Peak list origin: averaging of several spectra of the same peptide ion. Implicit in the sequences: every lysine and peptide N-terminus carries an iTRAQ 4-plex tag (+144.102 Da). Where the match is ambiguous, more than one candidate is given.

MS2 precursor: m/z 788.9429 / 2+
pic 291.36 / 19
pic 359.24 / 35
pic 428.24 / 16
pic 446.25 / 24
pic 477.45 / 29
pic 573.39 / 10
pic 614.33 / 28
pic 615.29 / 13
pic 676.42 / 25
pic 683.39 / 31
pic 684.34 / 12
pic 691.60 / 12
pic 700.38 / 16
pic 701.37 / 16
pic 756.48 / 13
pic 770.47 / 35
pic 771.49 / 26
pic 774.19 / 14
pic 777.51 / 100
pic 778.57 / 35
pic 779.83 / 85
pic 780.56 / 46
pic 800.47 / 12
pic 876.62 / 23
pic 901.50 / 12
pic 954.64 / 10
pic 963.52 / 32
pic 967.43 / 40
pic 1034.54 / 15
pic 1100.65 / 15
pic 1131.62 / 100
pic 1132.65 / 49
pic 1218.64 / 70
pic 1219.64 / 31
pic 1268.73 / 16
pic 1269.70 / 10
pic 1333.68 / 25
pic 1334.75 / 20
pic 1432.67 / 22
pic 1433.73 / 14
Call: VDSPASVTAQSVK 0.99
PTMs: only the fixed ones; Elemental formula: C62[13C]6H117N17[15N]2O23; Explained intensity: 75%; Protein's organism: Arabidopsis thaliana
Fragment annotation: 291.36 y1; 359.24 b2; 428.24 b3-H2O; 446.25 b3; 477.45 y3; 614.33 b5; 615.29 b5 iso1; 676.42 y5; 683.39 b6-H2O; 684.34 b6-H2O iso1; 777.51 y6; 778.57 y6 iso1; 779.83 precursor-H2O++; 800.47 b7; 876.62 y7; 901.50 b8; 963.52 y8; 1034.54 y9; 1100.65 b10; 1131.62 y10; 1132.65 y10 iso1; 1218.64 y11; 1219.64 y11 iso1; 1268.73 b12-H2O; 1333.68 y12; 1334.75 y12 iso1

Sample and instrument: The sample was taken from Arabidopsis thaliana. Dissociation method: CID. Expect fragment mass errors of up to 0.5 m/z.